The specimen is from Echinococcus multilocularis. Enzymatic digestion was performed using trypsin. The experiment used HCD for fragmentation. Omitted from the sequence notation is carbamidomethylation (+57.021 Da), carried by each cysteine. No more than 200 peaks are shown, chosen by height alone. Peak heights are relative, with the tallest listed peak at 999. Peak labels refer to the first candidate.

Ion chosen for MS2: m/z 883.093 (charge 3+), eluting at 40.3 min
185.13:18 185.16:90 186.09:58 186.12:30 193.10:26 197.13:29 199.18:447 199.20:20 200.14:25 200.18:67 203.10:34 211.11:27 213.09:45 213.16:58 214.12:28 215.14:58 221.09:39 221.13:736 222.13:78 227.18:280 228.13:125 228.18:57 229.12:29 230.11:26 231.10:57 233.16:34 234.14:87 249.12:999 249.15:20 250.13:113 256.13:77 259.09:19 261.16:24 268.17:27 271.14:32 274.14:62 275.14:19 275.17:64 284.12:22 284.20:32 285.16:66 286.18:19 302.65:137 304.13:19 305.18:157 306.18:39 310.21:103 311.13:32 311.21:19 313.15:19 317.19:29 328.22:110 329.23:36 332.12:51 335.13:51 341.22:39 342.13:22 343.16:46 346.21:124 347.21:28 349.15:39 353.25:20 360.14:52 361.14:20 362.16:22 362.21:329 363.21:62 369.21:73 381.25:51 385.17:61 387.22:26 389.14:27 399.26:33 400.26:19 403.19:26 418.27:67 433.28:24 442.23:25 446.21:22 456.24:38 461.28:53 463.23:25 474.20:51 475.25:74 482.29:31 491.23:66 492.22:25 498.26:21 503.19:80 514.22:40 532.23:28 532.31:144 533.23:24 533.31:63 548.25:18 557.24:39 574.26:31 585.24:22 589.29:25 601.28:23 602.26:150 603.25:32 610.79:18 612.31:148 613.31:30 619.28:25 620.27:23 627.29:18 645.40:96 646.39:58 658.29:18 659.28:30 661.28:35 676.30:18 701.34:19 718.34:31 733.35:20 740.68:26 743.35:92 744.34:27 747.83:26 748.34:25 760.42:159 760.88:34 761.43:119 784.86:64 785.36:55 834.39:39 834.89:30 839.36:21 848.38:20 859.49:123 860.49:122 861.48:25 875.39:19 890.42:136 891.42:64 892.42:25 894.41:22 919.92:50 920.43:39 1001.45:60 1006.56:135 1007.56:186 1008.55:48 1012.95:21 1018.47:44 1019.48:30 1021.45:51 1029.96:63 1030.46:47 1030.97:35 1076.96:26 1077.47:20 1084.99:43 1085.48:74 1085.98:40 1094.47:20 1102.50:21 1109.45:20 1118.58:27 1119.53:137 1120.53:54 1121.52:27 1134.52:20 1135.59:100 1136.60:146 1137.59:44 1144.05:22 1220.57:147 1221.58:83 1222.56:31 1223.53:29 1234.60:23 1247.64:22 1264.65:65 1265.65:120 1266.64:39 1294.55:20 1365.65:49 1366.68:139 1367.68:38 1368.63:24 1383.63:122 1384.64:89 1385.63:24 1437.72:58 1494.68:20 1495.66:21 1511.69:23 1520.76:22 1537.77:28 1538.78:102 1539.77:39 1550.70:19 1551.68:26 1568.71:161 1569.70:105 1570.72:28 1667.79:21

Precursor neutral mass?
The m/z less the proton mass (1.00728), all multiplied by 3, is 2646.257 Da.

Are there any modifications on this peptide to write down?
No reportable modification.

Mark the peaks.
[(275.17, "y3+"), (346.21, "y4+"), (475.25, "y5+"), (612.31, "y6+"), (743.35, "y7+"), (890.42, "y8+"), (1018.47, "y9+"), (1119.53, "y10+"), (1220.57, "y11+"), (610.79, "y11++"), (1383.63, "y12+"), (1511.69, "y13+"), (1568.71, "y14+"), (784.86, "y14++"), (1667.79, "y15+"), (834.39, "y15++"), (919.92, "y17++"), (1001.45, "y18++"), (1029.96, "y19++"), (249.12, "b2+"), (362.21, "b3+"), (461.28, "b4+"), (1264.65, "b12+"), (200.14, "y2-H2O+"), (1102.50, "y10-NH3+"), (1494.68, "y13-NH3+"), (747.83, "y13-NH3++"), (1550.70, "y14-H2O+"), (1551.68, "y14-NH3+"), (1021.45, "y19-NH3++"), (1084.99, "y20-H2O++"), (1085.48, "y20-NH3++"), (1134.52, "y21-H2O++"), (1118.58, "b11-H2O+"), (221.13, "a2+"), (433.28, "a4+"), (185.16, "int IV-CO"), (186.09, "int QG"), (186.12, "int NV-CO"), (193.10, "int GY-CO"), (203.10, "int TT"), (213.16, "int IV"), (214.12, "int NV"), (221.09, "int GY"), (228.13, "int VQ"), (230.11, "int TQ"), (233.16, "int FI-CO"), (261.16, "int FI"), (271.14, "int GNV"), (285.16, "int VQG"), (335.13, "int YGN"), (341.22, "int IVQ"), (349.15, "int QGY"), (222.13, "a2+ 13C"), (250.13, "b2+ 13C"), (347.21, "y4+ 13C"), (363.21, "b3+ 13C"), (613.31, "y6+ 13C"), (748.34, "y13-NH3++ 13C"), (785.36, "y14++ 13C"), (834.89, "y15++ 13C"), (891.42, "y8+ 13C"), (892.42, "y8+ 13C2"), (920.43, "y17++ 13C"), (1019.48, "y9+ 13C"), (1030.46, "y19++ 13C"), (1030.97, "y19++ 13C2"), (1085.98, "y20-NH3++ 13C"), (1120.53, "y10+ 13C"), (1121.52, "y10+ 13C2"), (1221.58, "y11+ 13C"), (1384.64, "y12+ 13C"), (1569.70, "y14+ 13C")]

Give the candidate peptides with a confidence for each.
TFIVQGYGNVGQYTTQFMHEAGAK
How sure: 99%
Probably mixed in: IITATEEFVDINIASK (2+), giving b2+ 227.18, y2+ 234.14, y3+ 305.18, b3+ 328.22, b4+ 399.26, y4+ 418.27, y5+ 532.31, y7+ 760.42, y8+ 859.49, y9+ 1006.56, y10+ 1135.59, y14+ 1537.77